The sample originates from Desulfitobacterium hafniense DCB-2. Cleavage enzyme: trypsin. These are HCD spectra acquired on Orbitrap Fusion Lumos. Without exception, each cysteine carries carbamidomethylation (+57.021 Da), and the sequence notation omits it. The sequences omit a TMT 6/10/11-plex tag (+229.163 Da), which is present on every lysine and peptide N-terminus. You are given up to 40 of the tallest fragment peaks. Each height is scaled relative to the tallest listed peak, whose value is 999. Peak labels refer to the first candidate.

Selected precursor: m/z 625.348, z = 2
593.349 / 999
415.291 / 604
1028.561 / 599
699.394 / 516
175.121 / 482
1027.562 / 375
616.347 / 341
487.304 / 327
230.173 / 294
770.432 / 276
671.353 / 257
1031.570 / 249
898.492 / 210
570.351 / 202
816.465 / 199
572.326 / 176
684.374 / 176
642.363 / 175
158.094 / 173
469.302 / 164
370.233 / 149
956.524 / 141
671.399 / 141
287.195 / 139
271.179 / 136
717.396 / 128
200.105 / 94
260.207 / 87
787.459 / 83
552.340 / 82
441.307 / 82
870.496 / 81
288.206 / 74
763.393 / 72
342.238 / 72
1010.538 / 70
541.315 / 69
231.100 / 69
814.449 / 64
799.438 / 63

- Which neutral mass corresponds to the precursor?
  1248.681 Da, found by subtracting 1.00728 from the m/z and multiplying the difference by 2.

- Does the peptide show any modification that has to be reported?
  Yes. What should be reported: oxidation on M2.

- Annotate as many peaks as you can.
  * 175.12 = y1
* 288.21 = y2
* 487.30 = y4
* 616.35 = y5
* 717.40 = y6
* 816.47 = y7
* 287.20 = b1
* 763.39 = b5
* 158.09 = y1-NH3
* 271.18 = y2-NH3
* 799.44 = y7-NH3
* 370.23 = b2-CH4SO
* 469.30 = b3-CH4SO
* 570.35 = b4-CH4SO
* 699.39 = b5-CH4SO
* 770.43 = b6-CH4SO
* 898.49 = b7-CH4SO
* 593.35 = parent-CH4SO++
* 230.17 = cleaved tag

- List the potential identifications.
  GM(+15.99)VTEAQLR
How sure: 99%

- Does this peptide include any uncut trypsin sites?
  Zero missed sites.

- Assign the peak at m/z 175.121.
  Peak at m/z 175.121, assigned y1: the last residue (R), charge 1+.

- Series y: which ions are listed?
  y1, y2, y4, y5, y6 and y7.